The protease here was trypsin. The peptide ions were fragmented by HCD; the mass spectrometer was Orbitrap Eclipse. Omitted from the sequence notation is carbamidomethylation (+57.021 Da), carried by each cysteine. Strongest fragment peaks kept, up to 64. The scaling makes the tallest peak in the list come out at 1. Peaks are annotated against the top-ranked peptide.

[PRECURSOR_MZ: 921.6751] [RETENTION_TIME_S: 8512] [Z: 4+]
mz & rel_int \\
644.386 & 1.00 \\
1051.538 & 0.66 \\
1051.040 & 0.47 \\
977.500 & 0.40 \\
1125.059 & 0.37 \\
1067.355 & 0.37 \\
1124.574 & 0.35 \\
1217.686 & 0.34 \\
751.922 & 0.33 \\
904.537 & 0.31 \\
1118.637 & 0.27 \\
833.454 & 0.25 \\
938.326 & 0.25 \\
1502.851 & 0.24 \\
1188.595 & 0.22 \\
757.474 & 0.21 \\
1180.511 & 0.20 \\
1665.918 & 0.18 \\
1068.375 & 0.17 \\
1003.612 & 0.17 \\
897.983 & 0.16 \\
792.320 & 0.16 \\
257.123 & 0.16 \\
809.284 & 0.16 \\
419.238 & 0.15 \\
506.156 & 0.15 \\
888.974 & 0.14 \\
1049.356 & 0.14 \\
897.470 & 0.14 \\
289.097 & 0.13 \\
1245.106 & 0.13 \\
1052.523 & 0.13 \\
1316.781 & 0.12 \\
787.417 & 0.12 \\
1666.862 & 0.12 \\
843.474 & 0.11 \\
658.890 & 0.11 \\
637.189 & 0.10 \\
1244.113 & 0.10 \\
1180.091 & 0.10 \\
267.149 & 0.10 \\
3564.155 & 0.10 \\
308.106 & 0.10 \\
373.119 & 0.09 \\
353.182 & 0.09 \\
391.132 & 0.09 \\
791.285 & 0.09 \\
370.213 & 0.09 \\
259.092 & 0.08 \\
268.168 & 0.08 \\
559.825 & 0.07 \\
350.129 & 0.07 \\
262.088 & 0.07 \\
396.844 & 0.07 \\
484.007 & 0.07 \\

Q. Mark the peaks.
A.
  257.123 int. QQ
  259.092 int. EE
  262.088 b2
  289.097 int. CQ
  308.106 int. FC
  373.119 b3-18
  391.132 b3
  419.238 y3
  506.156 b4
  559.825 y9^2
  637.189 b5
  644.386 y5
  658.890 y11^2
  751.922 y13^2
  757.474 y6
  791.285 b7-18
  809.284 b7
  833.454 y14^2
  888.974 y15-17^2
  897.470 y15^2
  904.537 y7
  938.326 b8
  977.500 y16^2
  1003.612 y8
  1049.356 b9-18
  1051.040 y17^2
  1051.538 y17^2+i
  1067.355 b9
  1118.637 y9
  1124.574 y18^2
  1180.091 y19-17^2
  1188.595 y19^2
  1217.686 y10
  1244.113 y20-17^2
  1316.781 y11
  1502.851 y13
  1665.918 y14

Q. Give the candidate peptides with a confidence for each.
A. CTEDMTAEELQQFFCQYGEVVDVFIPKPFR
ID confidence: 99%

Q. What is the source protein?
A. TAR DNA-binding protein 43 (Tardbp, A0A8C2LUF5), residues 198 to 227.

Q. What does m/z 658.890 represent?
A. m/z 658.890, ion y11^2, the last 11 residues (VVDVFIPKPFR), charge 2+.

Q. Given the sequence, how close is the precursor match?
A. Referenced to the computed m/z of 921.6768, the error is -1.9 ppm.

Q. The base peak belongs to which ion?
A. The peak at m/z 644.386 is the ion y5, which here means the last 5 residues (PKPFR), charge 1+.